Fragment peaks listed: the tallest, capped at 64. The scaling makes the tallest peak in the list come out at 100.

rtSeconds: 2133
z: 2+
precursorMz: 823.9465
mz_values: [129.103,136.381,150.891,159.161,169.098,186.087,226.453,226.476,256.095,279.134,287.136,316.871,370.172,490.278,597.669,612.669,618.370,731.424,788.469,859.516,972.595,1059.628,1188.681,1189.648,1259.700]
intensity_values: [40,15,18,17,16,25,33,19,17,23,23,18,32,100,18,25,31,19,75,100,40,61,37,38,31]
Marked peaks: {"internal PA": 169.10, "b2": 186.09, "b3": 287.14, "b4-H2O": 370.17, "y4": 490.28, "y5": 618.37, "y7": 788.47, "y8": 859.52, "y9": 972.60, "y10": 1059.63, "y11": 1188.68, "y12": 1259.70}
ID: ANTTAESLAGLKPAFR
Assignment confidence: confident, 99%
Modified residues: none
Chemical formula: C72H119N21O23
Theoretical neutral mass: 1645.8788 Da
Precursor error: -0.2 ppm
Bond coverage: 10 of 15
Neutral mass: 1645.878 Da

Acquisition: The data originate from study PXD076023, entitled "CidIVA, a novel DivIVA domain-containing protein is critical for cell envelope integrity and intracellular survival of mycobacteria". Sample details: organism: Mycobacterium smegmatis; material: cell lysate immunoprecipitate; treatment: anti-FLAG pull-down; time: 12 h growth. Proteolysis: trypsin. Mass spectrometer: orbitrap. Fragmentation method: HCD.